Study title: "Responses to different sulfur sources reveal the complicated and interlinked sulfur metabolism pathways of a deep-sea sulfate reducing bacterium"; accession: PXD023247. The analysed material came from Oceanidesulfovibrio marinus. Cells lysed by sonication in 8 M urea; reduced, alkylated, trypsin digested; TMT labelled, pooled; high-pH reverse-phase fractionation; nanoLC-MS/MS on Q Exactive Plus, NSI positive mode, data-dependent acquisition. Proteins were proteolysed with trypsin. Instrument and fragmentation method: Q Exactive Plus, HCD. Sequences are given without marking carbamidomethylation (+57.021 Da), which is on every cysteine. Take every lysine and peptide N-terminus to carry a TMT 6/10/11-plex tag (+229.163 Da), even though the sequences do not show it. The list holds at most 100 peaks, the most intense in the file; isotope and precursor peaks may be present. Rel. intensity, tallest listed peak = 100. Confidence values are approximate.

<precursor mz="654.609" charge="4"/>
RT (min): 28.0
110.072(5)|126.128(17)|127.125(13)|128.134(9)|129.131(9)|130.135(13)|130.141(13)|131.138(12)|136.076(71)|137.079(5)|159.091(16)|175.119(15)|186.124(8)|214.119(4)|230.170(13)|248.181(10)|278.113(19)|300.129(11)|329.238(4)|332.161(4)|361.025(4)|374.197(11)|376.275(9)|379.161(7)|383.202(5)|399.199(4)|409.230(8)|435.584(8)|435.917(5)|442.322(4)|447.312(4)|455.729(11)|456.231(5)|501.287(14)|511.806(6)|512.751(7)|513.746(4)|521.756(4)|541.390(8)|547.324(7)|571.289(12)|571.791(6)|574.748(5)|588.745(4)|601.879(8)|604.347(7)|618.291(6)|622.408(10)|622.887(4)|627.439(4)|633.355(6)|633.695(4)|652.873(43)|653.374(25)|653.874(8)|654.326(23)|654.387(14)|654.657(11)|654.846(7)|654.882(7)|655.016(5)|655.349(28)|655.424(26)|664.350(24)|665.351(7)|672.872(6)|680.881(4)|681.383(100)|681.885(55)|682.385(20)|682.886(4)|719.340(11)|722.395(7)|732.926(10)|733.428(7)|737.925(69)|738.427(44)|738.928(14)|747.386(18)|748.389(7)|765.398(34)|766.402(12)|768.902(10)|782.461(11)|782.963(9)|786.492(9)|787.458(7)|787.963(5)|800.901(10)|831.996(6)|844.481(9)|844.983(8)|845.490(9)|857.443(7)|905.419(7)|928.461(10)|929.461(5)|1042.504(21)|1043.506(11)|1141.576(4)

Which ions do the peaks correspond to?
681.383 y11++ | 136.076 immonium Y | 737.925 y12++ | 681.885 y11++ 13C | 738.427 y12++ 13C | 652.873 y10++ | 765.398 b5 | 653.374 y10++ 13C | 664.350 b4 | 1042.504 b7 | 682.385 y11++ 13C2 | 278.113 int YN | 747.386 b5-H2O | 126.128 reporter ion | 175.119 y1 | 501.287 b3 | 738.928 y12++ 13C2 | 127.125 reporter ion | 130.141 reporter ion | 130.135 reporter ion | 230.170 whole tag | 766.402 b5 13C | 131.138 reporter ion | 1043.506 b7 13C | 928.461 b6 | 128.134 reporter ion | 845.490 y14++ 13C2 | 844.481 y14++ | 129.131 reporter ion | 409.230 y3 | 653.874 y10++ 13C2 | 435.584 y10+++ | 844.983 y14++ 13C | 186.124 int NV-CO | 787.458 y13++ | 379.161 int TYN | 604.347 y9++ | 665.351 b4 13C | 748.389 b5-H2O 13C | 547.324 y8++ | 672.872 y11-NH3++ | 511.806 y7++ | 929.461 b6 13C | 435.917 y10+++ 13C | 137.079 immonium Y 13C | 110.072 immonium H | 787.963 y13++ 13C | 1141.576 b8 | 682.886 y11++ 13C3 | 214.119 int NV

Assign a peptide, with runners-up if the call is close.
EAAYTYNVLGPNAAANKPHR - 99%

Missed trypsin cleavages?
No, none.

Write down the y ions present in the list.
y1, y3, y7, y8, y9, y10, y11, y12, y13 and y14.